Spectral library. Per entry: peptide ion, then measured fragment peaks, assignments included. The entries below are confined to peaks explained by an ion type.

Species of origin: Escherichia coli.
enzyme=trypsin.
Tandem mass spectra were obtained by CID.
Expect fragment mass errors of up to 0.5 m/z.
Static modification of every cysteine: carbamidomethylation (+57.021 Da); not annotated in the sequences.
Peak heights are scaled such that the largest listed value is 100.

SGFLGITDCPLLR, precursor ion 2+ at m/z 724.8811
1) 874.50;100 <y7>
2) 716.02;51 <parent-H2O 2+>
3) 1044.57;51 <y9>
4) 773.39;38 <y6>
5) 575.28;36 <b6>
6) 658.36;34 <y5>
7) 498.34;24 <y4>
8) 1045.58;22 <y9 isotope>
9) 875.48;21 <y7 isotope>
10) 579.30;21 <y10 2+>
11) 987.54;19 <y8>
12) 659.48;17 <y5 isotope>
13) 791.34;16 <b8>
14) 1274.60;16 <b12>
15) 951.41;15 <b9>
16) 557.29;14 <b6-H2O>
17) 988.57;12 <y8 isotope>
18) 444.16;12 <b5-H2O>
19) 292.15;12 <b3>
20) 652.96;11 <y11 2+>
21) 774.40;11 <y6 isotope>
22) 405.22;11 <b4>
23) 462.15;10 <b5>
24) 576.19;7 <b6 isotope>
25) 640.42;6 <y5-H2O>
26) 377.16;6 <a4>
Match confidence: 99%